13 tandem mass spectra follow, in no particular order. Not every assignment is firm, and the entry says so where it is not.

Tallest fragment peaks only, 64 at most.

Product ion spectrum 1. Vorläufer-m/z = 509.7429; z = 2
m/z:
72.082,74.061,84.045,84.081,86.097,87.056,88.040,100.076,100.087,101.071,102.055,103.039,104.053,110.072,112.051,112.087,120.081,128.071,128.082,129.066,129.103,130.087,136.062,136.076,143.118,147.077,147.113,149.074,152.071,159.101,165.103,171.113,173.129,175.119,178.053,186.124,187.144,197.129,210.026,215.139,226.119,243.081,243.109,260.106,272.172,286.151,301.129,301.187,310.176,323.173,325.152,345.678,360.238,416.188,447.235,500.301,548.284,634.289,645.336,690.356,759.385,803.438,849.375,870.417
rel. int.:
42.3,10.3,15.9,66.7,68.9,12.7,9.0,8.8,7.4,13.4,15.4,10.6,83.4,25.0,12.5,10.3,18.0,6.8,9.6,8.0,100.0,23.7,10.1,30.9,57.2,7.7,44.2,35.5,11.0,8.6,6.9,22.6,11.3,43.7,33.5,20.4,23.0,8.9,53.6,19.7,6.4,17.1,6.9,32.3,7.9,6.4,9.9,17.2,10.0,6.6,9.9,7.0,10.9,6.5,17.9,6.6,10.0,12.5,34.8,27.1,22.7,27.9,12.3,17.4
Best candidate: MQNPTHYK
Estimated probability: 0.99
Modified residues: none; Explained intensity: 43%; Backbone bonds with an ion: 6 of 7; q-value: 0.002; Neutral mass: 1017.471 Da; Order not shown by the fragments: M1-Q2
Fragment matches: 147.11 is y1; 310.18 is y2; 447.24 is y3; 548.28 is y4; 645.34 is y5; 323.17 is y5++; 759.39 is y6; 260.11 is b2; 129.10 is y1-H2O; 130.09 is y1-NH3; 870.42 is y7-NH3; 243.08 is b2-NH3; 74.06 is Imm-T; 84.05 is Imm-Q-NH3; 84.08 is Imm-K-NH3; 87.06 is Imm-N; 101.07 is Imm-Q; 104.05 is Imm-M; 110.07 is Imm-H; 136.08 is Imm-Y

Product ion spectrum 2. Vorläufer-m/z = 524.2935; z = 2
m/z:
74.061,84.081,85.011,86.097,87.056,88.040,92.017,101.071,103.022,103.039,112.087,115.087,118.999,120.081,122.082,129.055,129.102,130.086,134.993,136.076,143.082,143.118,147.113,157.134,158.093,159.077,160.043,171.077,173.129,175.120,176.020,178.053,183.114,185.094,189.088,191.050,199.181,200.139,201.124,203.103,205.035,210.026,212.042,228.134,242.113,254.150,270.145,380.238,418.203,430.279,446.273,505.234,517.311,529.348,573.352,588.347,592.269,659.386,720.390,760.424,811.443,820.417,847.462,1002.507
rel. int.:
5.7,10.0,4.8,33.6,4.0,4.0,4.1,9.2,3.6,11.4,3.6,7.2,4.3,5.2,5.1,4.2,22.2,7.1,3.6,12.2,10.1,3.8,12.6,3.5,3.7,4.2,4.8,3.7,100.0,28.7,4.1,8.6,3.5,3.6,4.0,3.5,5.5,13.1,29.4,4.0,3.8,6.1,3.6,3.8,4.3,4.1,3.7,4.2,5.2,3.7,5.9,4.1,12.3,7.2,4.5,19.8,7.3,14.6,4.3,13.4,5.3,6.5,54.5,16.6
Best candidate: TVSTAAAATVR
Estimated probability: 0.99
Modified residues: none; Explained intensity: 51%; Backbone bonds with an ion: 7 of 10; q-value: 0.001; Neutral mass: 1046.572 Da; Order not shown by the fragments: T1-V2, A8-V10
Fragment matches: 175.12 is y1; 446.27 is y4; 517.31 is y5; 588.35 is y6; 659.39 is y7; 760.42 is y8; 847.46 is y9; 201.12 is b2; 158.09 is y1-NH3; 183.11 is b2-H2O; 270.15 is b3-H2O; 74.06 is a1; 173.13 is a2; 115.09 is internal AA-CO; 143.08 is internal AA; 171.08 is internal ST-H2O; 189.09 is internal ST; 112.09 is Imm-R-NH3

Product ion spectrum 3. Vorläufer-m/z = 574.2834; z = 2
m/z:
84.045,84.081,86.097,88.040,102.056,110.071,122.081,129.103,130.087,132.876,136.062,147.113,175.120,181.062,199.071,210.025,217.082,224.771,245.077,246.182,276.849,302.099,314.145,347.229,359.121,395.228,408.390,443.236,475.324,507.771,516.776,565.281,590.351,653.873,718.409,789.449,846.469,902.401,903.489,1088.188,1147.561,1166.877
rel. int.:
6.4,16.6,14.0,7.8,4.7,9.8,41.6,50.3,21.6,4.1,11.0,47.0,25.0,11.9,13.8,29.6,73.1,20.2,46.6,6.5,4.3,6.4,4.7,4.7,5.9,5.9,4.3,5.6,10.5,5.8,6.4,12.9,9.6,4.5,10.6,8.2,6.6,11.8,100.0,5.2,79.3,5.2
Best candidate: DEGGAQDKTVK
Estimated probability: 0.99
Modified residues: none; Explained intensity: 70%; Backbone bonds with an ion: 9 of 10; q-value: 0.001; Neutral mass: 1146.552 Da; Order not shown by the fragments: D1-E2
Fragment matches: 147.11 is y1; 246.18 is y2; 347.23 is y3; 475.32 is y4; 590.35 is y5; 718.41 is y6; 789.45 is y7; 395.23 is y7++; 846.47 is y8; 903.49 is y9; 245.08 is b2; 302.10 is b3; 359.12 is b4; 129.10 is y1-H2O; 130.09 is y1-NH3; 88.04 is a1; 217.08 is a2; 565.28 is p-H2O++; 1147.56 is p; 314.15 is internal GGAQ; 84.05 is Imm-E-H2O; 84.08 is Imm-K-NH3; 102.06 is Imm-E

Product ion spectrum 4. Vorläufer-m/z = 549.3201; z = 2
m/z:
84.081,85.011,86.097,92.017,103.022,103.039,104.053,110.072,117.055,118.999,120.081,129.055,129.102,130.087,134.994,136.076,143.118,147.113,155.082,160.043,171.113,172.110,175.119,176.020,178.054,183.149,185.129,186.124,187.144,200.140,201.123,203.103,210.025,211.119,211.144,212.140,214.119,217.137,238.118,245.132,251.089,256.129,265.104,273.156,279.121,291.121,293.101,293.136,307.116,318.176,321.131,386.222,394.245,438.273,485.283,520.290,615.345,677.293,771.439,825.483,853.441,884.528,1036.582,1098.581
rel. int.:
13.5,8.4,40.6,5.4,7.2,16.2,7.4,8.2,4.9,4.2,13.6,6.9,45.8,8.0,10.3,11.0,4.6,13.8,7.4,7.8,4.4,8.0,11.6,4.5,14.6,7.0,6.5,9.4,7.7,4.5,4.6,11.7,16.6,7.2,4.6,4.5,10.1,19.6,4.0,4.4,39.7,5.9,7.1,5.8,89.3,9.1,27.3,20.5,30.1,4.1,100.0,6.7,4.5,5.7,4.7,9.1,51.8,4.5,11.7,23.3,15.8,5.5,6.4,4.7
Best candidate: (carb)-KTPIPSLGNK
Estimated probability: 0.80
Close rivals: K(carb)TPIPSLGNK, probability 0.05
The doubt is over which residue is modified.
Neutral mass: 1096.626 Da
Fragment matches (best match): 147.11 is y1; 318.18 is y3; 615.35 is y6; 825.48 is y8; 172.11 is b1; 273.16 is b2; 129.10 is y1-H2O; 130.09 is y1-NH3; 256.13 is b2-NH3; 84.08 is Imm-K-NH3; 86.10 is Imm-L/I

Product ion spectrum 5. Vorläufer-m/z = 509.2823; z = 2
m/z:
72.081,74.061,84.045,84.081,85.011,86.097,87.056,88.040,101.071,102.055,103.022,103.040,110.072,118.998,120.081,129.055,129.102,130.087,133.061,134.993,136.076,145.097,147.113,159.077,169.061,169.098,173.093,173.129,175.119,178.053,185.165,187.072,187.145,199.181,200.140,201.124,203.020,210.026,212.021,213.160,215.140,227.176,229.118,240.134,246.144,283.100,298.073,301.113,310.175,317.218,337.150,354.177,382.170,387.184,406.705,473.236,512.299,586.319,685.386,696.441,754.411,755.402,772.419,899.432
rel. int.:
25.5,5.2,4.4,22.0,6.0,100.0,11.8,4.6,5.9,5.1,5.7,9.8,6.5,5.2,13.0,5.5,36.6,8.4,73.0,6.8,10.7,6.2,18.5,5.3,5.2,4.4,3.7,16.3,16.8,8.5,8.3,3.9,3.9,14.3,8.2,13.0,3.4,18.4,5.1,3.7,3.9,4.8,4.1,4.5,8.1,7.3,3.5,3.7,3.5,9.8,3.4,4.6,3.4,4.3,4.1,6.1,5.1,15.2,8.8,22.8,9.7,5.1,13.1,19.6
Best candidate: KASGEIVSIN
Estimated probability: 0.99
Modified residues: none; Explained intensity: 45%; Backbone bonds with an ion: 6 of 9; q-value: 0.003; Neutral mass: 1016.550 Da; Order not shown by the fragments: K1-A2, S3-E5
Fragment matches: 133.06 is y1; 246.14 is y2; 200.14 is b2; 473.24 is b5; 586.32 is b6; 685.39 is b7; 772.42 is b8; 229.12 is y2-NH3; 754.41 is b8-H2O; 387.18 is internal SGEI; 72.08 is Imm-V; 84.05 is Imm-E-H2O; 84.08 is Imm-K-NH3; 86.10 is Imm-L/I; 87.06 is Imm-N; 102.06 is Imm-E

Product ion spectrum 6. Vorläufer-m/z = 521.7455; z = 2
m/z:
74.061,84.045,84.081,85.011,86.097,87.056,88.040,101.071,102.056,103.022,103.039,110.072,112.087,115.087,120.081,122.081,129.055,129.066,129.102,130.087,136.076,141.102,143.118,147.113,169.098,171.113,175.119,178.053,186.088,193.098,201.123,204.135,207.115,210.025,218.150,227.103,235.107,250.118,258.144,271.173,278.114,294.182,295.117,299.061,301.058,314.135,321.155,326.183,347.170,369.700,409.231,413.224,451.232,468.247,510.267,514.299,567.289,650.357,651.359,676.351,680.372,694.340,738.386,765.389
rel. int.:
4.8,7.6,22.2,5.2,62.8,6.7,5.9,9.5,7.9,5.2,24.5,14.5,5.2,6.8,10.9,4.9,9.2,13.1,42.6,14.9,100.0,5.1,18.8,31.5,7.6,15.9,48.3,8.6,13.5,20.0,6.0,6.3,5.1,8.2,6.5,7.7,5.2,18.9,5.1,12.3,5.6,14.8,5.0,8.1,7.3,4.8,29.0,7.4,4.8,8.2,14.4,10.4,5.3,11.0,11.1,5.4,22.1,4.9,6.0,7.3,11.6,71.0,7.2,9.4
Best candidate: AGGYPESYAK
Estimated probability: 0.99
Modified residues: none; Explained intensity: 40%; Backbone bonds with an ion: 6 of 9; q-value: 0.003; Neutral mass: 1041.476 Da; Order not shown by the fragments: A1-G2, P5-E6, S7-Y8
Fragment matches: 147.11 is y1; 218.15 is y2; 468.25 is y4; 694.34 is y6; 129.07 is b2; 186.09 is b3; 129.10 is y1-H2O; 130.09 is y1-NH3; 201.12 is y2-NH3; 101.07 is a2; 278.11 is internal GGY; 314.14 is internal PES; 84.05 is Imm-E-H2O; 84.08 is Imm-K-NH3; 102.06 is Imm-E; 136.08 is Imm-Y

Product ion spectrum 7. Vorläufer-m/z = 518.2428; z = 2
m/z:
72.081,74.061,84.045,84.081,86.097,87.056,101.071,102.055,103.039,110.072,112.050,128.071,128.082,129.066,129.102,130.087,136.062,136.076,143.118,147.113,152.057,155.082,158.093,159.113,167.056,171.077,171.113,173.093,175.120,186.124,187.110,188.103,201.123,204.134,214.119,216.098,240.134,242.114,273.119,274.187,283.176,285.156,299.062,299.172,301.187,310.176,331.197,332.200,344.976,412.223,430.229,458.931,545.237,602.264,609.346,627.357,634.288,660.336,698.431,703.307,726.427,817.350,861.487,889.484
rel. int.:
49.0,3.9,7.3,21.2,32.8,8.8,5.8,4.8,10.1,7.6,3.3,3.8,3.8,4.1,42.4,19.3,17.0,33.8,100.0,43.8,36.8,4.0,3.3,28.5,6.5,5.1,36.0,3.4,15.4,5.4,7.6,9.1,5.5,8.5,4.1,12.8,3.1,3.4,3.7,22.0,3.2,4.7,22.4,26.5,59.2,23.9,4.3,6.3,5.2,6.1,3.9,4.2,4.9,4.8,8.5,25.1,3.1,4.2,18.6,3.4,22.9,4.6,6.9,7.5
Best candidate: AVNTGM(diox)EPGK
Estimated probability: 0.85
Modified residues: dioxidation on M6; Explained intensity: 47%; Backbone bonds with an ion: 6 of 9; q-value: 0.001; Neutral mass: 1034.471 Da; Order not shown by the fragments: A1-V2, T4-M6
Fragment matches: 147.11 is y1; 204.13 is y2; 301.19 is y3; 430.23 is y4; 171.11 is b2; 285.16 is b3; 129.10 is y1-H2O; 130.09 is y1-NH3; 186.12 is y2-H2O; 187.11 is y2-NH3; 283.18 is y3-H2O; 412.22 is y4-H2O; 143.12 is a2; 273.12 is internal NTG; 72.08 is Imm-V; 74.06 is Imm-T; 84.05 is Imm-E-H2O; 84.08 is Imm-K-NH3; 87.06 is Imm-N; 102.06 is Imm-E

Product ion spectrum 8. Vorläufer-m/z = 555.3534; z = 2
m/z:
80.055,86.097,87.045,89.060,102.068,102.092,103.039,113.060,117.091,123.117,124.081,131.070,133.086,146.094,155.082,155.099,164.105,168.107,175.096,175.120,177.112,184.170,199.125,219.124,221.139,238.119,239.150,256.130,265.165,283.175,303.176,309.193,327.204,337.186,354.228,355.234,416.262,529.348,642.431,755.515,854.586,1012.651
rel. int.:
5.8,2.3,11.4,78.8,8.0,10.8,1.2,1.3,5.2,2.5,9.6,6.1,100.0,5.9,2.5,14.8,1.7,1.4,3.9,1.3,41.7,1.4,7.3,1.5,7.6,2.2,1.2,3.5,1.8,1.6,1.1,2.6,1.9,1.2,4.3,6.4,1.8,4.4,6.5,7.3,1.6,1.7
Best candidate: PGTVLILLAGR
Estimated probability: 0.90
Modified residues: none; Explained intensity: 10%; Backbone bonds with an ion: 9 of 10; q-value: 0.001; Neutral mass: 1108.692 Da; Order not shown by the fragments: A9-G10
Fragment matches: 175.12 is y1; 303.18 is y3; 416.26 is y4; 529.35 is y5; 642.43 is y6; 755.52 is y7; 854.59 is y8; 1012.65 is y10; 155.08 is b2; 256.13 is b3; 238.12 is b3-H2O; 337.19 is b4-H2O; 86.10 is Imm-L/I

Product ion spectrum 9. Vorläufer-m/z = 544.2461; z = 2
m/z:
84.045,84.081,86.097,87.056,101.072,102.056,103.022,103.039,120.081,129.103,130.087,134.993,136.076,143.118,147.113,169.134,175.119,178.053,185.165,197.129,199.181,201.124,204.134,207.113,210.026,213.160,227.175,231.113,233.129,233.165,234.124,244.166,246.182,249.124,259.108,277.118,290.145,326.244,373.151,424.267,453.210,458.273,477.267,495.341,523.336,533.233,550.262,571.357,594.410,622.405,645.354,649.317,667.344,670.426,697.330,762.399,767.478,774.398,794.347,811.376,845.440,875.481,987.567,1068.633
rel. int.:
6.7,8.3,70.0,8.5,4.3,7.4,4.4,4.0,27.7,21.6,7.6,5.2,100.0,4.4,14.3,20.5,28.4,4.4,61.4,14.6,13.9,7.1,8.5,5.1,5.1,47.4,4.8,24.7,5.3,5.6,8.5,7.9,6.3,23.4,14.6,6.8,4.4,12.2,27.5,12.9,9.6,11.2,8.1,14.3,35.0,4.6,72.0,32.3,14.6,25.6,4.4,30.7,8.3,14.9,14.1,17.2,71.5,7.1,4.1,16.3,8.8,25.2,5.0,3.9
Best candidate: EFNFPYDR
Estimated probability: 0.99
Modified residues: none; Explained intensity: 33%; Backbone bonds with an ion: 6 of 7; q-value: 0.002; Neutral mass: 1086.478 Da; Order not shown by the fragments: E1-F2
Fragment matches: 175.12 is y1; 290.15 is y2; 453.21 is y3; 550.26 is y4; 697.33 is y5; 811.38 is y6; 277.12 is b2; 533.23 is y4-NH3; 794.35 is y6-NH3; 259.11 is b2-H2O; 373.15 is b3-H2O; 102.06 is a1; 249.12 is a2; 84.05 is Imm-E-H2O; 87.06 is Imm-N; 120.08 is Imm-F; 136.08 is Imm-Y

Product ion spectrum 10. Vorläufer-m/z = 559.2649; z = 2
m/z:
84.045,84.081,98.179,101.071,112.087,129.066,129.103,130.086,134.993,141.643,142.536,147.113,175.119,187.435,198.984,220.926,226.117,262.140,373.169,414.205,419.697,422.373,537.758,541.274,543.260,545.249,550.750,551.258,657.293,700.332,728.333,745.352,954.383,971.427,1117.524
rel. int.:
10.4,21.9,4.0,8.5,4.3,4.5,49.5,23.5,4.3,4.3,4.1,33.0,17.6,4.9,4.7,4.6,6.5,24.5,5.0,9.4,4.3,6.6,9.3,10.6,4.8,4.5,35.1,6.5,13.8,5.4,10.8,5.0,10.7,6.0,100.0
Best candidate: (carb)-RVDEGGAQDK
Estimated probability: 0.85
Modified residues: carbamylation on the N-terminus; Explained intensity: 78%; Backbone bonds with an ion: 6 of 9; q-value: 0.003; Neutral mass: 1116.515 Da; Order not shown by the fragments: R1-D3
Fragment matches: 147.11 is y1; 262.14 is y2; 414.21 is b3; 543.26 is b4; 657.29 is b6; 728.33 is b7; 971.43 is b9; 129.10 is y1-H2O; 130.09 is y1-NH3; 373.17 is y3-NH3; 419.70 is b8-H2O++; 954.38 is b9-NH3; 550.75 is p-NH3++; 1117.52 is p; 84.05 is Imm-E-H2O; 84.08 is Imm-K-NH3; 101.07 is Imm-Q; 112.09 is Imm-R-NH3

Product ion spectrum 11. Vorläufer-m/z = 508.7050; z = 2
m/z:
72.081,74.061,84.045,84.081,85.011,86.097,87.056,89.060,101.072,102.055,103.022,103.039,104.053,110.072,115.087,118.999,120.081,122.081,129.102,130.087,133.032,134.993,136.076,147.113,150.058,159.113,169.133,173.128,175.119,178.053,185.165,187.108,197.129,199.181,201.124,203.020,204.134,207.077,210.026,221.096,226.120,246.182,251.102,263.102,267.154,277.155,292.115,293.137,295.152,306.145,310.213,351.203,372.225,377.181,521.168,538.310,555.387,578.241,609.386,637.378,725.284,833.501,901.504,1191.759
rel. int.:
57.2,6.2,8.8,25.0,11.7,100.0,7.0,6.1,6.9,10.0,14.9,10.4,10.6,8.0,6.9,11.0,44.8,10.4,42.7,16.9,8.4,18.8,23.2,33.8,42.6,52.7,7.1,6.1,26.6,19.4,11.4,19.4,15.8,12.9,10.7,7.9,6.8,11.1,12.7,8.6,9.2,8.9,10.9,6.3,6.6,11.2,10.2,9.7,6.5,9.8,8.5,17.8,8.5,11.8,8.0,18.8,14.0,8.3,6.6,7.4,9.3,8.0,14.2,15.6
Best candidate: SVEDFM(ox)AAM
Estimated probability: 0.60
Neutral mass: 1015.395 Da
Fragment matches: 150.06 is y1; 221.10 is y2; 187.11 is b2; 578.24 is b5; 725.28 is b6; 159.11 is a2; 72.08 is Imm-V; 84.05 is Imm-E-H2O; 102.06 is Imm-E; 104.05 is Imm-M; 120.08 is Imm-F

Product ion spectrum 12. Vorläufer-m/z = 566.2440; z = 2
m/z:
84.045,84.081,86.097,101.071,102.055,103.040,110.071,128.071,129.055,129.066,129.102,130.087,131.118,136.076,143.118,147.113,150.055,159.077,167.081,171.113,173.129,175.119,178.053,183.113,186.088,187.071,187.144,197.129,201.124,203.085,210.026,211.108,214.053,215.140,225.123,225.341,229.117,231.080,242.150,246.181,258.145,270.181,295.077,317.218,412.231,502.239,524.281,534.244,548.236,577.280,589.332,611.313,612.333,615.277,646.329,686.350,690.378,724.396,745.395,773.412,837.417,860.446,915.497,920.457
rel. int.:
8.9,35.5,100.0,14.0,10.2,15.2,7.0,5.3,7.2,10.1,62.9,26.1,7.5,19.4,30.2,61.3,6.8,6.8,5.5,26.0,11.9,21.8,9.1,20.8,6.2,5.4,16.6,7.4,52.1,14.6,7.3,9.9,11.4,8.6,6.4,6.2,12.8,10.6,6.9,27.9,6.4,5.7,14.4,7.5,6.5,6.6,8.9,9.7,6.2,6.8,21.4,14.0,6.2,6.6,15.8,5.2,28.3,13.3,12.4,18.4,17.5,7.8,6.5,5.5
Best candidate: M(diox)MM(ox)TSGQAVK
Estimated probability: 0.50
Close rivals: MM(diox)M(ox)TSGQAVK, probability 0.35
The doubt is over which residue is modified.
Neutral mass: 1130.473 Da
Fragment matches (best match): 147.11 is y1; 246.18 is y2; 317.22 is y3; 589.33 is y6; 690.38 is y7; 837.42 is y8; 295.08 is b2; 129.10 is y1-H2O; 130.09 is y1-NH3; 773.41 is y8-CH4SO; 534.24 is p-CH4SO++; 84.05 is Imm-Q-NH3; 84.08 is Imm-K-NH3; 101.07 is Imm-Q

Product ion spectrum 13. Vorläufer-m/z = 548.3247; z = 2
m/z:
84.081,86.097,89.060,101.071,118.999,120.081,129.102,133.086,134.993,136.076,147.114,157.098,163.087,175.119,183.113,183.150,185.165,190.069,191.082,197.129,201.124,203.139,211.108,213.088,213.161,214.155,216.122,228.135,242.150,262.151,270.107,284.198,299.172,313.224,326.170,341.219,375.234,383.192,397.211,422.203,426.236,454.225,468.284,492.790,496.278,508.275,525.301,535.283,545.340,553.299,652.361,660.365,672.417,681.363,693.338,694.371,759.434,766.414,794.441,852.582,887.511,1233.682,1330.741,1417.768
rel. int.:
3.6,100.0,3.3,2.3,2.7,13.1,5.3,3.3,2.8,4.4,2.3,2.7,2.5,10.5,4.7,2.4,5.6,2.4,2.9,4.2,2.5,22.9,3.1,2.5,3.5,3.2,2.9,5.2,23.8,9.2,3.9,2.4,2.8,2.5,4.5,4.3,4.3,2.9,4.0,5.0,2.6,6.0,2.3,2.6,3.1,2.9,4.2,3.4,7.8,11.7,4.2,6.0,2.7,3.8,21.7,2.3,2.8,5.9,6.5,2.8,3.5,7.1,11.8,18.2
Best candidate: GAIVGPDLAVLA
Estimated probability: 0.55
Neutral mass: 1094.635 Da
Fragment matches: 203.14 is y2; 242.15 is b3; 341.22 is b4; 794.44 is b9; 284.20 is y3-H2O; 101.07 is a2; 214.16 is a3; 313.22 is a4; 270.11 is internal GPD; 326.17 is internal PDL; 383.19 is internal GPDL; 397.21 is internal PDLA; 496.28 is internal PDLAV; 86.10 is Imm-L/I

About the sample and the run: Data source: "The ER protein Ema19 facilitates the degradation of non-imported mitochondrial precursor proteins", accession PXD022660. The study's record names Chlamydomonas reinhardtii and Saccharomyces cerevisiae. The digesting enzyme was trypsin. Data were collected on Q Exactive HF. Processing: isotope clusters collapsed and converted to charge 1; other peaks left as measured.